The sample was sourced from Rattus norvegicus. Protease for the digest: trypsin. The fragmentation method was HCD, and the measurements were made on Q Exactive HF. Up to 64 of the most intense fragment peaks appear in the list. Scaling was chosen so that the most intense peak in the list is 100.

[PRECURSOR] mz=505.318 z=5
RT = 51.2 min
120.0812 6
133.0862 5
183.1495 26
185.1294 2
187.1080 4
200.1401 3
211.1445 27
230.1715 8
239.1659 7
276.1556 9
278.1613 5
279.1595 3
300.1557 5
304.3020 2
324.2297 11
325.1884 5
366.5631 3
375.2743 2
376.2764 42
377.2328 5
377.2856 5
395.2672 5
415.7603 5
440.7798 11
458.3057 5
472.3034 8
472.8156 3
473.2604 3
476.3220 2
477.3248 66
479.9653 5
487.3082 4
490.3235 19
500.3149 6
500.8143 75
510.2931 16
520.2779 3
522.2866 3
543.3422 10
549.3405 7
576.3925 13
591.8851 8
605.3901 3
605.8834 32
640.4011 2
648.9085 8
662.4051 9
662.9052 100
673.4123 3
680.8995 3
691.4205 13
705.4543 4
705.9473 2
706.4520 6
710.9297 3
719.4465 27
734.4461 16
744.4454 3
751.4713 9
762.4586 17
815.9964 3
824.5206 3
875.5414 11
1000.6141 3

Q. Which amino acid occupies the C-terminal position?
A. K, lysine.

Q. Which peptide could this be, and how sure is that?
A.
1. [TMT6plex]-K[TMT6plex]EGGLGPLNIPLLADVTK[TMT6plex] | almost certain, 99%

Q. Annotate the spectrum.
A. int(PL-CO) at 183.1495, int(LA) at 185.1294, int(PL) at 211.1445, tag ion at 230.1715, y2++ at 239.1659, int(LAD) at 300.1557, int(IPL) at 324.2297, int(PLN) at 325.1884, y1 at 376.2764, int(PLLA) at 395.2672, b4++ at 415.7603, b5++ at 472.3034, y2 at 477.3248, b6++ at 500.8143, int(PLLAD) at 510.2931, y8++ at 543.3422, b7++ at 549.3405, y3 at 576.3925, b8++ at 605.8834, b9++ at 662.9052, y4-H2O at 673.4123, y4 at 691.4205, b10-NH3++ at 710.9297, b10++ at 719.4465, y5-H2O at 744.4454, y5 at 762.4586, b12-NH3++ at 815.9964, b12++ at 824.5206, y6 at 875.5414, b6 at 1000.6141

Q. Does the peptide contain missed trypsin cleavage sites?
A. Missed after K1; count 1.

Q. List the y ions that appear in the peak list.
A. y1, y2, y3, y4, y5, y6 and y8.

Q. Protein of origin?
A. Peroxiredoxin-2 (Prdx2, P35704), residues 92 to 109; it is shared, with other genes numbering 1.